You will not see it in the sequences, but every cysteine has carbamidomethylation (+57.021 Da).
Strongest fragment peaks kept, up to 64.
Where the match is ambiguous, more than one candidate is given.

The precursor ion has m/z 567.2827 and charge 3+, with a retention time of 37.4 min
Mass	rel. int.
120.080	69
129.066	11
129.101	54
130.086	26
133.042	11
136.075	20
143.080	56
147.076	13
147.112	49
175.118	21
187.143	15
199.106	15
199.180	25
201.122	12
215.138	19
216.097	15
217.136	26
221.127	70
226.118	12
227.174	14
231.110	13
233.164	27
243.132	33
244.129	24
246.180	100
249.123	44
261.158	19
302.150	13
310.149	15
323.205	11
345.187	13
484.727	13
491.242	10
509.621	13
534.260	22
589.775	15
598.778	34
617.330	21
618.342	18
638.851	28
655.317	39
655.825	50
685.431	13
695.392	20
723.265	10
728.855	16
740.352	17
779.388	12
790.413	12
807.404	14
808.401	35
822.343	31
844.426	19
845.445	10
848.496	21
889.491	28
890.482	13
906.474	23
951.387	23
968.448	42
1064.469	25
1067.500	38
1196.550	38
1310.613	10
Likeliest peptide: AATFIEVCGDKFDVK (confidence 0.99)
Chemical formula: C76H118N18O24S; Calculated mass: 1698.8287 Da; Intensity explained: 61%; Backbone bonds with an ion: 10 of 14; Measured neutral mass: 1698.826 Da; Stretches of unproven order: G9-D10, K11-D13
Labelled peaks: 147.112 y1 | 246.180 y2 | 808.401 y7 | 968.448 y8 | 484.727 y8²⁺ | 1067.500 y9 | 534.260 y9²⁺ | 1196.550 y10 | 598.778 y10²⁺ | 655.317 y11²⁺ | 728.855 y12²⁺ | 779.388 y13²⁺ | 143.080 b2 | 244.129 b3 | 1064.469 b10 | 129.101 y1-H2O | 130.086 y1-NH3 | 491.242 y4-NH3 | 790.413 y7-H2O | 589.775 y10-H2O²⁺ | 226.118 b3-H2O | 215.138 IE-CO internal | 221.127 TF-CO internal | 231.110 TF-H2O internal | 233.164 FI-CO internal | 243.132 IE internal | 249.123 TF internal | 261.158 FI internal | 120.080 Imm-F | 133.042 Imm-C(cam)

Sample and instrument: Protease for the digest: trypsin. Acquisition details: instrument Orbitrap Exploris 480, fragmentation HCD.